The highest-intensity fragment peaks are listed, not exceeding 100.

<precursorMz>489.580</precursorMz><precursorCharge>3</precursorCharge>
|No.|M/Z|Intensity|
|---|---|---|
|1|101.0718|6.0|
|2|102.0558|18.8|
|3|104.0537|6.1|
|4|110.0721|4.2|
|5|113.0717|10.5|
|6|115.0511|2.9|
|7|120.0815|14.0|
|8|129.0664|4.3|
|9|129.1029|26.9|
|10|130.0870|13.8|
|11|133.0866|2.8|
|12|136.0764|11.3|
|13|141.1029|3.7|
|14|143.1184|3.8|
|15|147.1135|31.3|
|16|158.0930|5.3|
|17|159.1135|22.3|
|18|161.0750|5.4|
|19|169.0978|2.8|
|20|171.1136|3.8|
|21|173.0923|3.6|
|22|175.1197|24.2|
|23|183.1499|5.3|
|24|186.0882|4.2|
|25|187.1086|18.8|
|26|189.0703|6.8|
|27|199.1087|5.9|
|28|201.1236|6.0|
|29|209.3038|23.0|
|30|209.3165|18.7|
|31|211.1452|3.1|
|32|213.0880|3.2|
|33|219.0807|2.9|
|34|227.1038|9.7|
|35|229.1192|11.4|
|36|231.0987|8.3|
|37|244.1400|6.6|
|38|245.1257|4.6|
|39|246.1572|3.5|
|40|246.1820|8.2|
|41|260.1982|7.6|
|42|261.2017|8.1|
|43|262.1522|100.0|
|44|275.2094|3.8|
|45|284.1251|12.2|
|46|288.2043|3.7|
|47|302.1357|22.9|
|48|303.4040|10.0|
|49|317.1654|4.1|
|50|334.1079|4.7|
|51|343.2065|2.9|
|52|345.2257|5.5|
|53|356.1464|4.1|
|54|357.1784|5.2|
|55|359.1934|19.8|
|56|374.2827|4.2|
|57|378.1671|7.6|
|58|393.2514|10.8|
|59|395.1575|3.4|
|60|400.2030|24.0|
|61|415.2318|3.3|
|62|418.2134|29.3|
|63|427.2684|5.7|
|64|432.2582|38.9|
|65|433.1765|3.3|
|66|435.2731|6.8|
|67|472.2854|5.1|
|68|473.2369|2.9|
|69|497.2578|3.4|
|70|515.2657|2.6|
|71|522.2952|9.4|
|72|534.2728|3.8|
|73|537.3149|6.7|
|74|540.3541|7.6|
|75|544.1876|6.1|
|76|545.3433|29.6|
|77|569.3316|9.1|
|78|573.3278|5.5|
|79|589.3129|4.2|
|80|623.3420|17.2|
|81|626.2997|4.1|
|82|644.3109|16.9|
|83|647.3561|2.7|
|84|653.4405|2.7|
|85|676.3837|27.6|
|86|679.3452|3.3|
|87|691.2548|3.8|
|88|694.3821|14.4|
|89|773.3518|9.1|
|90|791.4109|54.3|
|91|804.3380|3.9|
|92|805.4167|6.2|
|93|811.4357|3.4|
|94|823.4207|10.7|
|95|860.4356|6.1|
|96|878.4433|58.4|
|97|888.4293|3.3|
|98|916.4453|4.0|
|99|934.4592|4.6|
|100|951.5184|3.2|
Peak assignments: y1 at 147.1135, b4 at 418.2134, y1-H2O at 129.1029, b4-H2O at 400.2030, int. EAT at 302.1357, imm E at 102.0558, y5 at 623.3420, b6 at 644.3109, y6 at 694.3821, imm F at 120.0815, y1-NH3 at 130.0870, int. EAT-H2O at 284.1251, y3 at 393.2514, y7 at 823.4207, y4 at 522.2952, b7 at 773.3518, y2 at 246.1820, int. TEF at 378.1671, y7-H2O at 805.4167, imm M at 104.0537, y8-H2O at 934.4592, int. PEE at 356.1464, b6-H2O at 626.2997, b3 at 317.1654, b5-H2O at 497.2578, b2-NH3 at 169.0978, b5 at 515.2657
Rank 1: KGMTPEEATEFVK 0.99
Molecular formula: C64H103N15O22S
Bond coverage: 10 of 12
Protein match: SD19268p (Dmel\CG8778, A1Z934)
Residues: 107-119
Taxon: Drosophila melanogaster
Measured neutral mass: 1465.718 Da
Probable second peptide in the scan: KANIILGGQPLPDK, 3+, precursor 488.63. Ions: y3 at 359.1934, b4 at 427.2684, b5 at 540.3541, y5 at 569.3316, b6 at 653.4405, y8 at 811.4357

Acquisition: Source organism: Drosophila melanogaster. The digesting enzyme was trypsin. MS/MS fragmentation: HCD.